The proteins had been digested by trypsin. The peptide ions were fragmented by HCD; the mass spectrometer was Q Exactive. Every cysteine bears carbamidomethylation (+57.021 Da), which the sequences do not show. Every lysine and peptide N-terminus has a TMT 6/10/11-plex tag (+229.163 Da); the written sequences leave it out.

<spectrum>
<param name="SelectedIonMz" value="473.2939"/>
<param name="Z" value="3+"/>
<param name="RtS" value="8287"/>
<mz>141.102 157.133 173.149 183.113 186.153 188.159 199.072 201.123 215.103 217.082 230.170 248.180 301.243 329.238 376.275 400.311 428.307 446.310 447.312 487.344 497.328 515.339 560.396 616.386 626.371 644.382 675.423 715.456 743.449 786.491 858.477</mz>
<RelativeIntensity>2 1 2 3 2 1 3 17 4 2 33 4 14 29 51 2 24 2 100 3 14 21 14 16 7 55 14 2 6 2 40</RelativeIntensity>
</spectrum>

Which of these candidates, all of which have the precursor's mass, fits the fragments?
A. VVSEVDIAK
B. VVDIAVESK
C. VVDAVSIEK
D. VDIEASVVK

Best fit: A

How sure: 99%
Peak identities:
199.072  int. SE-H2O
215.103  int. VD
217.082  int. SE
230.170  tag ion
301.243  a1
329.238  b1
376.275  y1
400.311  a2
428.307  b2
447.312  y2
487.344  a3
497.328  b3-H2O
515.339  b3
560.396  y3
616.386  a4
626.371  b4-H2O
644.382  b4
675.423  y4
715.456  a5
743.449  b5
858.477  b6